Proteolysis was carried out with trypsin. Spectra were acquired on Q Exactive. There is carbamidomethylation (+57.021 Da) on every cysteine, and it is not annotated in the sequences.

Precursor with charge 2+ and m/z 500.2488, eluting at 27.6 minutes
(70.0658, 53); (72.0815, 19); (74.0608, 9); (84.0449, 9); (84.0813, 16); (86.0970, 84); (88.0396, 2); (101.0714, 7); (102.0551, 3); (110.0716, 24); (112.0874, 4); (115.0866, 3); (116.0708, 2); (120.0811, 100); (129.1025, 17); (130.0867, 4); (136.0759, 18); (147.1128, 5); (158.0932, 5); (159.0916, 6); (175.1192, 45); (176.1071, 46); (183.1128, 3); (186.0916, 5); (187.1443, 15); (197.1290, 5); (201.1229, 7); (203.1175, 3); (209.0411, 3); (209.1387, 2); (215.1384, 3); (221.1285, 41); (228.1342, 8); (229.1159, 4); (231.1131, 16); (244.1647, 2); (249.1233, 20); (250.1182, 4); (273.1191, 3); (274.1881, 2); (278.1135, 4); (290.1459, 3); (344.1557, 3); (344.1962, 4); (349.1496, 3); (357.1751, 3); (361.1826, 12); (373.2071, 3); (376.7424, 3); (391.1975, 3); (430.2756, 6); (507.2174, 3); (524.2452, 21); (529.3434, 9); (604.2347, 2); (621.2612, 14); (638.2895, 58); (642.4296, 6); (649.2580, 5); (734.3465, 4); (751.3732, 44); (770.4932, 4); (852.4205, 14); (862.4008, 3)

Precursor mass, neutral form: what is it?
998.483 Da, where the mass equals 2 times (m/z − 1.00728).

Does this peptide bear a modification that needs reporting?
Modifications to report: none.

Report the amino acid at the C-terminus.
Arginine (R)

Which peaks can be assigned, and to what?
175.1192	y1
290.1459	y2
361.1826	y3
524.2452	y4
638.2895	y5
751.3732	y6
852.4205	y7
249.1233	b2
158.0932	y1-17
273.1191	y2-17
344.1557	y3-17
507.2174	y4-17
621.2612	y5-17
734.3465	y6-17
231.1131	b2-18
344.1962	b3-18
221.1285	a2
187.1443	TI-28 internal
197.1290	TI-18 internal
215.1384	TI internal
228.1342	IN internal
250.1182	NY-28 internal
278.1135	NY internal
349.1496	NYA internal
391.1975	INY internal
74.0608	T immonium
86.0970	L/I immonium
88.0396	D immonium
112.0874	R-17 immonium
120.0811	F immonium
136.0759	Y immonium

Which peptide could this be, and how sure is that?
1. FTINYADR, near certain